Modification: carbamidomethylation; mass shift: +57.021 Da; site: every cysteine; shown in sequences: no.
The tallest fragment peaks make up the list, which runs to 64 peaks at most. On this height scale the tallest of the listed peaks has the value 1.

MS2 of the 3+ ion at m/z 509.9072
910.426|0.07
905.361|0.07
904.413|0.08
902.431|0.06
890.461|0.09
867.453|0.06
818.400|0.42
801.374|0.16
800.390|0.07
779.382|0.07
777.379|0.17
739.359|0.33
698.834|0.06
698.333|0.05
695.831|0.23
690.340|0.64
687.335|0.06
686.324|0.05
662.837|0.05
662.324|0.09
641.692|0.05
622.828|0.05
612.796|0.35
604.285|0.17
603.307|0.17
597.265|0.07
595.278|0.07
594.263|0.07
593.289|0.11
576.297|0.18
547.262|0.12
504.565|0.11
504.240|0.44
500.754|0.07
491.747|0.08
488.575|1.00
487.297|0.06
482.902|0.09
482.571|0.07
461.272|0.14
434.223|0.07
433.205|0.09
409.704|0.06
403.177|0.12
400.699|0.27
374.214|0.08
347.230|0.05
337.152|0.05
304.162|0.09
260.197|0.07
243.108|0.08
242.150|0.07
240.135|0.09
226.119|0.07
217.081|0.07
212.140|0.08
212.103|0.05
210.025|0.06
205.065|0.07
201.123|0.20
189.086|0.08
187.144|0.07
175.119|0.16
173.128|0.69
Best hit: M[+15.9949]GVNQDKYDNSLK (confidence 99%)
Mods: oxidation on M1
Molecular formula: C63H102N18O24S
Error: -2.4 ppm
Matched intensity: 36%
Cleavages seen: 9 of 12
Residues whose order the peaks leave open: M1-G2, N4-Q5, L12-K13
Ions assigned: 488.58 parent-64^3, 504.24 parent-17^3, 612.80 y10^2, 739.36 y6, 576.30 y5, 604.29 y10-17^2, 461.27 y4, 547.26 y9-17^2, 240.14 b3-64, 662.32 y11^2, 491.75 y8^2, 597.27 b6-64, 205.07 b2, 260.20 y2, 867.45 y7, 347.23 y3

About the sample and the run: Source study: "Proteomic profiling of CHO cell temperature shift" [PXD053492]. The sample was prepared from Cricetulus griseus. enzyme=trypsin. The measurements used Orbitrap Eclipse as the mass spectrometer and HCD for fragmentation.